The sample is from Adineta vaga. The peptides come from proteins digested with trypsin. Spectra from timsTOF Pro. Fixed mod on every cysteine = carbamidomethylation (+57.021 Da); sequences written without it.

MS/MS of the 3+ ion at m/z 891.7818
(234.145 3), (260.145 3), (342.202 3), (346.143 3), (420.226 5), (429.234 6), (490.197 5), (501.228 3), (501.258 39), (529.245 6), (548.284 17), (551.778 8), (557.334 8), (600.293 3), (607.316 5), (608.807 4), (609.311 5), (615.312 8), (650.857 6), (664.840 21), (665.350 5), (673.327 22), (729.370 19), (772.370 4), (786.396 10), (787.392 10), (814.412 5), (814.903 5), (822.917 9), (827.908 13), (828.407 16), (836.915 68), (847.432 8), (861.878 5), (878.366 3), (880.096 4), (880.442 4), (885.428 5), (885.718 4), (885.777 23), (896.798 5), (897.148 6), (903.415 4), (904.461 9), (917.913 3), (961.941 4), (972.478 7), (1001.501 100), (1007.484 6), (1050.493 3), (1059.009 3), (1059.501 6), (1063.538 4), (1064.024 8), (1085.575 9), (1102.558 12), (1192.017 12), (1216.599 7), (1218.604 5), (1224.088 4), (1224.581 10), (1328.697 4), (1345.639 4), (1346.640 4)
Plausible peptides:
1. ILDSKPTGCISGVENTPGGEIQWSK (confidence 99%)
Modifications: only the fixed ones; Monoisotopic mass: 2672.3116 Da; Matched intensity: 79%; Precursor neutral mass: 2672.324 Da; Stretches of unproven order: P6-C9, S11-G12, G19-I21, S24-K25
Annotated peaks: 234.145 y(2)+, 342.202 b(3)+, 420.226 y(3)+, 429.234 b(4)+, 501.258 y(9)++, 529.245 internal PTGCI, 548.284 y(4)+, 551.778 y(10)++, 557.334 b(5)+, 600.293 y(11)-NH3++, 608.807 y(11)++, 609.311 y(11)++ M+1, 615.312 b(12)++, 664.840 b(13)++, 673.327 y(12)++, 729.370 b(14)++, 786.396 b(15)++, 827.908 b(16)-H2O++, 828.407 b(16)-NH3++, 836.915 b(16)++, 847.432 y(7)+, 885.428 b(17)++, 885.777 p-H2O+++, 904.461 y(8)+, 972.478 b(9)+, 1001.501 y(9)+, 1050.493 y(20)-NH3++, 1059.009 y(20)++, 1059.501 y(20)++ M+1, 1063.538 b(21)++, 1085.575 b(10)+, 1102.558 y(10)+, 1216.599 y(11)+, 1224.088 y(23)++, 1224.581 y(23)++ M+1, 1328.697 b(13)+, 1345.639 y(12)+, 1346.640 y(12)+ M+1